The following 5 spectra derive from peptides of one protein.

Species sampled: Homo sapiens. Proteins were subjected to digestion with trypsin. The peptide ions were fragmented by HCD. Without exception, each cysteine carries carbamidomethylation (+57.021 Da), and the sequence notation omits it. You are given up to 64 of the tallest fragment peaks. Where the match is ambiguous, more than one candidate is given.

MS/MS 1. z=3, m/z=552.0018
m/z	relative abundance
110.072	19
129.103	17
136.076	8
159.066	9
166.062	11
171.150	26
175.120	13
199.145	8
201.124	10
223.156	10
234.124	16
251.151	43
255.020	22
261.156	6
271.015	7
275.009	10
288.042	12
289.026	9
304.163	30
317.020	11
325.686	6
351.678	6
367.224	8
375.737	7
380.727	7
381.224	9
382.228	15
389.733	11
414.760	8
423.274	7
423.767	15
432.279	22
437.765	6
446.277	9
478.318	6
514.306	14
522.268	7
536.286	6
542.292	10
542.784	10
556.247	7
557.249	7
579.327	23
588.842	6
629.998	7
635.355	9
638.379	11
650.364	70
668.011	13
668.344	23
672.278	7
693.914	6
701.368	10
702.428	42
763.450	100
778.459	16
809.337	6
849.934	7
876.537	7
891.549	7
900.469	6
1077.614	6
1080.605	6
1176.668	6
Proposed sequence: LHKVVNSILAFREK - 99%
Peak assignments: [(110.072, "imm H"), (129.103, "y1-H2O"), (171.150, "int. VV-CO"), (199.145, "int. VV"), (201.124, "int. SI"), (223.156, "a2"), (251.151, "b2"), (325.686, "y5++"), (380.727, "b7-H2O++"), (381.224, "b7-NH3++"), (382.228, "y6++"), (389.733, "b7++"), (437.765, "b8-NH3++"), (446.277, "b8++"), (478.318, "b4"), (514.306, "y13+++"), (579.327, "y4"), (588.842, "y10++"), (638.379, "y11++"), (650.364, "y5"), (693.914, "y12-NH3++"), (702.428, "y12++"), (763.450, "y6"), (778.459, "b7"), (876.537, "y7"), (891.549, "b8"), (1077.614, "y9"), (1176.668, "y10")]

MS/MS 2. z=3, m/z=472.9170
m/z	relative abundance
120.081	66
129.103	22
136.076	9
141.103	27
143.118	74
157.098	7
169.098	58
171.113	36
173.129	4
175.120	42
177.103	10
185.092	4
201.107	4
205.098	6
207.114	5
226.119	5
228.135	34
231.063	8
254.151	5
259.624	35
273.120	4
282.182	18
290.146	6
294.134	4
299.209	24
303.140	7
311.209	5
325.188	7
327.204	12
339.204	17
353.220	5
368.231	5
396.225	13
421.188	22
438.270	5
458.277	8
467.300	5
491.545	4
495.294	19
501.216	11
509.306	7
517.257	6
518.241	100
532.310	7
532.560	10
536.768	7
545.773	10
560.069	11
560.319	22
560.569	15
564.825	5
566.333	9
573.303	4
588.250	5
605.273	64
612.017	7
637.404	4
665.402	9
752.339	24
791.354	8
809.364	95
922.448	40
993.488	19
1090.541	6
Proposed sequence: AVGVPALGFSPMN(+0.98)R - 99%
Peak assignments: [(120.081, "imm F"), (129.103, "int. VG-CO"), (141.103, "int. PA-CO"), (143.118, "a2"), (157.098, "int. VG"), (169.098, "int. PA"), (171.113, "b2"), (175.120, "y1"), (177.103, "int. GF-CO"), (185.092, "int. SP"), (205.098, "int. GF"), (228.135, "b3"), (254.151, "int. GVP"), (259.624, "y4++"), (273.120, "y2-NH3"), (282.182, "int. PAL"), (290.146, "y2"), (294.134, "y5-H2O++"), (299.209, "a4"), (303.140, "y5++"), (325.188, "int. GVPA"), (327.204, "b4"), (339.204, "int. PALG"), (353.220, "int. VGVP"), (421.188, "y3"), (467.300, "a6"), (495.294, "b6"), (501.216, "y4-NH3"), (518.241, "y4"), (536.768, "y10-H2O++"), (545.773, "y10++"), (573.303, "int. PALGFS"), (588.250, "y5-NH3"), (605.273, "y5"), (637.404, "a8"), (665.402, "b8"), (752.339, "y6"), (791.354, "y7-H2O"), (809.364, "y7"), (922.448, "y8"), (993.488, "y9"), (1090.541, "y10")]

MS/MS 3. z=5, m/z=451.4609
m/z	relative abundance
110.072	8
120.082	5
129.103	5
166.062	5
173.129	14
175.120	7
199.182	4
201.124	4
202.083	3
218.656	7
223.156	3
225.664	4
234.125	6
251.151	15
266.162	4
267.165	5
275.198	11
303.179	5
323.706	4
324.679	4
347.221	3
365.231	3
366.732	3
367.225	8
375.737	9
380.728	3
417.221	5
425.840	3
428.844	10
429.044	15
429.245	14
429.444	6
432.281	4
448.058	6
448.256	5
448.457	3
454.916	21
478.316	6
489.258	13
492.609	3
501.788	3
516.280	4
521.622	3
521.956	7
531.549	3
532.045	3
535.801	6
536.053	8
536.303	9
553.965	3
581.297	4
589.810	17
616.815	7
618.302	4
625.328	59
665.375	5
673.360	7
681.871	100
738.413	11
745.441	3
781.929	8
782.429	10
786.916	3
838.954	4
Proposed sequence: LHKVVNSILAFREKEWQR - 99%
Peak assignments: [(110.072, "imm H"), (120.082, "imm F"), (173.129, "int. SI-CO"), (175.120, "y1"), (201.124, "int. SI"), (202.083, "int. NS"), (223.156, "a2"), (251.151, "b2"), (266.162, "int. HK"), (303.179, "y2"), (365.231, "int. HKV"), (380.728, "b7-H2O++"), (417.221, "y9+++"), (428.844, "y17^5"), (429.044, "y17^5 M+1"), (429.245, "y17^5 M+2"), (429.444, "y17^5 M+3"), (448.058, "prec-NH3^5"), (448.256, "prec-NH3^5 M+1"), (448.457, "prec-NH3^5 M+2"), (454.916, "y10+++"), (478.316, "b4"), (489.258, "y3"), (492.609, "y11+++"), (516.280, "y7++"), (521.622, "y12+++"), (581.297, "y8-NH3++"), (589.810, "y8++"), (616.815, "y9-NH3++"), (618.302, "y4"), (625.328, "y9++"), (673.360, "y10-NH3++"), (681.871, "y10++"), (738.413, "y11++"), (745.441, "b13-H2O++"), (781.929, "y12++"), (782.429, "y12++ M+1"), (838.954, "y13++")]

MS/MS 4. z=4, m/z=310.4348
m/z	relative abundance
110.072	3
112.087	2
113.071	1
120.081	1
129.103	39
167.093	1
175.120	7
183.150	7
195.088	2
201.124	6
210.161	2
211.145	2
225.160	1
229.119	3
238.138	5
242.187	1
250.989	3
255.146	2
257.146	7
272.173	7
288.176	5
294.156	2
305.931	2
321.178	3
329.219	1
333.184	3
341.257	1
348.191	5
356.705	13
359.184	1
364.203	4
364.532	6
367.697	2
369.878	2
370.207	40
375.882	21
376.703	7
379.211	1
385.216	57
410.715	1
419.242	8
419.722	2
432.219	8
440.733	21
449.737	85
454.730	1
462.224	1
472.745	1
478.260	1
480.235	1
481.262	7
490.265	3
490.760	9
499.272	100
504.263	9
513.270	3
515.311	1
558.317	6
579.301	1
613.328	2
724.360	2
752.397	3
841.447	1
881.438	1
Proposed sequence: LKVEGHRFPR - 99%
Peak assignments: [(110.072, "imm H"), (112.087, "imm R-NH3"), (120.081, "imm F"), (167.093, "int. GH-CO"), (175.120, "y1"), (195.088, "int. GH"), (201.124, "int. VE-CO"), (225.160, "b2-NH3"), (229.119, "int. VE"), (238.138, "y5+++"), (242.187, "b2"), (255.146, "y2-NH3"), (257.146, "y6+++"), (272.173, "y2"), (288.176, "y4++"), (305.931, "prec-H2O++++"), (333.184, "y8+++"), (341.257, "b3"), (348.191, "y5-NH3++"), (356.705, "y5++"), (375.882, "y9+++"), (376.703, "y6-NH3++"), (385.216, "y6++"), (419.242, "y3"), (440.733, "y7-H2O++"), (449.737, "y7++"), (480.235, "int. EGHR"), (490.265, "y8-H2O++"), (490.760, "y8-NH3++"), (499.272, "y8++"), (558.317, "y4-NH3"), (752.397, "y6-NH3"), (881.438, "y7-NH3")]

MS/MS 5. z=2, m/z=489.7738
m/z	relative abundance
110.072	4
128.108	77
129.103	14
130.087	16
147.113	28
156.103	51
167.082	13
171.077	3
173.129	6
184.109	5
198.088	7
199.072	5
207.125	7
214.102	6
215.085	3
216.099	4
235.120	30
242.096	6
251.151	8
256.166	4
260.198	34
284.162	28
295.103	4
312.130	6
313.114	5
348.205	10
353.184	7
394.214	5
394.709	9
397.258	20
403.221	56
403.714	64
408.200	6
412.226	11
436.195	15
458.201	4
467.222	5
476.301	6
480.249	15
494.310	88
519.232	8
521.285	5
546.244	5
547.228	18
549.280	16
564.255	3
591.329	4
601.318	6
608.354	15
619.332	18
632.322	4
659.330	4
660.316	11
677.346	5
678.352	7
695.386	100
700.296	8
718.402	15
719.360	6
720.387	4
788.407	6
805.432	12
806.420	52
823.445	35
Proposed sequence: (+42.01)-LQSNPHLK - 99%
Peak assignments: [(110.072, "imm H"), (128.108, "a1"), (129.103, "y1-H2O"), (130.087, "y1-NH3"), (147.113, "y1"), (156.103, "b1"), (198.088, "int. QS-H2O"), (207.125, "int. PH-CO"), (216.099, "int. QS"), (235.120, "int. PH"), (251.151, "int. HL"), (256.166, "a2"), (260.198, "y2"), (284.162, "b2"), (348.205, "int. PHL"), (353.184, "b3-H2O"), (397.258, "y3"), (403.221, "y7-H2O++"), (403.714, "y7-NH3++"), (412.226, "y7++"), (436.195, "int. SNPH"), (467.222, "b4-H2O"), (476.301, "y4-H2O"), (494.310, "y4"), (591.329, "y5-NH3"), (608.354, "y5"), (695.386, "y6"), (805.432, "y7-H2O"), (806.420, "y7-NH3"), (823.445, "y7")]

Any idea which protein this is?
Aminoacylase-1 (ACY1, Q03154).

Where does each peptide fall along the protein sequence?
LKVEGHRFPR (128-137), LHKVVNSILAFREK (219-232), LHKVVNSILAFREKEWQR (219-236), LQSNPHLK (237-244), AVGVPALGFSPMNR (354-367).

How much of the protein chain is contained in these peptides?
50 of 408 amino acid residues (12%).